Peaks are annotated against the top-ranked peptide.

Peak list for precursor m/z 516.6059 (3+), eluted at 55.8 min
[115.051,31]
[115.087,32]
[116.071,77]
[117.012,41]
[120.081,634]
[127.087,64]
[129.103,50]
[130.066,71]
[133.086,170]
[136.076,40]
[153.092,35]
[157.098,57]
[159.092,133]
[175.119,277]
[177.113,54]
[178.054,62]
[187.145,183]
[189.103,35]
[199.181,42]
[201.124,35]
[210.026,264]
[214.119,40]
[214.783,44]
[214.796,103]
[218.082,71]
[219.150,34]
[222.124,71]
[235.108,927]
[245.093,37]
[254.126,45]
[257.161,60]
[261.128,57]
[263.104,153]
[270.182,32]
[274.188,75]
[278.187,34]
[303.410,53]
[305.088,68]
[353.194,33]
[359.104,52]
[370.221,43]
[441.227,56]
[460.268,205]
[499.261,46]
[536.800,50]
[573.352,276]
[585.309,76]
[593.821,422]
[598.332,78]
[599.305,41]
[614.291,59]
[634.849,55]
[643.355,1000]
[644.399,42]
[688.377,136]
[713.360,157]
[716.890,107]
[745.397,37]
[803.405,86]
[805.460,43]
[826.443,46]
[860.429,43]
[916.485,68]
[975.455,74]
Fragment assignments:
- 175.119: y1 +R
- 274.188: y2 +V
- 460.268: y3 +W
- 573.352: y4 +I
- 688.377: y5 +D
- 803.405: y6 +D
- 916.485: y7 +I
- 536.800: y8^2 +R
- 593.821: y9^2 +N
- 643.355: y10^2 +V
- 716.890: y11^2 +F
- 263.104: b2 +N(deam)F
- 745.397: b6
- 860.429: b7 +D
- 975.455: b8 +D
- 257.161: y2-NH3
- 222.124: y3-NH3^2
- 585.309: y9-NH3^2
- 245.093: b2-H2O
- 235.108: a2
- 214.119: int VN
- 370.221: int VNR
- 499.261: int NRID
- 120.081: immonium F
- 159.092: immonium W
Assignment: N(deam)FVNRIDDIWVR
Certainty: 99%
Formula: C70H106N20O20
Theoretical neutral mass: 1546.7892 Da
Error: +4.3 ppm
Cleavages seen: 11 of 11
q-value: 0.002
Organism: Candidatus Nitrospira
Precursor neutral mass: 1546.796 Da
Residues whose order the peaks leave open: none

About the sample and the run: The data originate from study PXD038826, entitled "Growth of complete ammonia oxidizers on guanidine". Taxonomy: Candidatus Nitrospira inopinata. The proteins had been digested by trypsin. Mass spectrometer Q Exactive HF, fragmentation HCD.